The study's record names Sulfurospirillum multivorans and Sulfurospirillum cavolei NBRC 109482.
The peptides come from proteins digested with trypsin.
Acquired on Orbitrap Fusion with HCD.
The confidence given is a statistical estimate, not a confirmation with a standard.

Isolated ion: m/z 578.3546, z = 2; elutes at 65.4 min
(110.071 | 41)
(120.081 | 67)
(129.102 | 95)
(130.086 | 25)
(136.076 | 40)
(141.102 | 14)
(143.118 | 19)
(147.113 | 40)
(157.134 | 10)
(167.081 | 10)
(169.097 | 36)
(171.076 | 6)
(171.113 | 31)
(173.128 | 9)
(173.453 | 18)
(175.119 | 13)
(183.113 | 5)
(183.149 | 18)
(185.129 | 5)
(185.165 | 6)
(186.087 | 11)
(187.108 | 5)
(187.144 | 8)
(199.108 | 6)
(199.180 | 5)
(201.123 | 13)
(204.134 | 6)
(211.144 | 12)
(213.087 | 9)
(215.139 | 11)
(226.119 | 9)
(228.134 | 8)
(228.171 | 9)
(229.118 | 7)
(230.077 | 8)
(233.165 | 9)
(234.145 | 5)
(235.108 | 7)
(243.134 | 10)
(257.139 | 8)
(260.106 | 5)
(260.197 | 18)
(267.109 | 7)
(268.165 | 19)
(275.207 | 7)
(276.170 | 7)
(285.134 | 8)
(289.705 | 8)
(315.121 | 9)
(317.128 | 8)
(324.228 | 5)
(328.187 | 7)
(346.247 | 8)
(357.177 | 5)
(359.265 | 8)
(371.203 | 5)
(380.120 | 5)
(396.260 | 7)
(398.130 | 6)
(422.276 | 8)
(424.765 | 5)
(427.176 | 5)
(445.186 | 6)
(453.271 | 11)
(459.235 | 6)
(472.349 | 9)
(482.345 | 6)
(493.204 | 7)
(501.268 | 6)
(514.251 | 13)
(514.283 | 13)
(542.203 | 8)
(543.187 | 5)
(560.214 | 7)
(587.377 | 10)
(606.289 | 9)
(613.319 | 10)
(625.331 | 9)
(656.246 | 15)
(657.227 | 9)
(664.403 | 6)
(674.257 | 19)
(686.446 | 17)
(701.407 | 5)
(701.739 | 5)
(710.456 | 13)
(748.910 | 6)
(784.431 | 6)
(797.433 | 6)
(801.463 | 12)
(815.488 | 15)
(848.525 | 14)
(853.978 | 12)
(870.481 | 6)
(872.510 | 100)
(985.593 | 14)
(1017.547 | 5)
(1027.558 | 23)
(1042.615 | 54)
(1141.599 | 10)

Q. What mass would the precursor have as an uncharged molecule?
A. 1154.695 Da = 2 × (m/z − 1.00728).

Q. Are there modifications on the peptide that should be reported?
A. No, none to report.

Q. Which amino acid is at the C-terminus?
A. Lysine, K.

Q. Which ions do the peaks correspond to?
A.
ion	m/z
y1	147.113
y2	260.197
y3	359.265
y4	472.349
y5	587.377
y6	686.446
y7	815.488
y8	872.510
y9	985.593
y10	1042.615
b2	171.113
b8	797.433
y1-H2O	129.102
y1-NH3	130.086
a2	143.118
internal GIG	228.134
internal VDL	328.187
internal GIGE	357.177

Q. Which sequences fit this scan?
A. IGIGEVDLVLK
Match confidence: firm

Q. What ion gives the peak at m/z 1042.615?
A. m/z: 1042.615 | Ion: y10 | Description: the last 10 residues (GIGEVDLVLK), charge 1+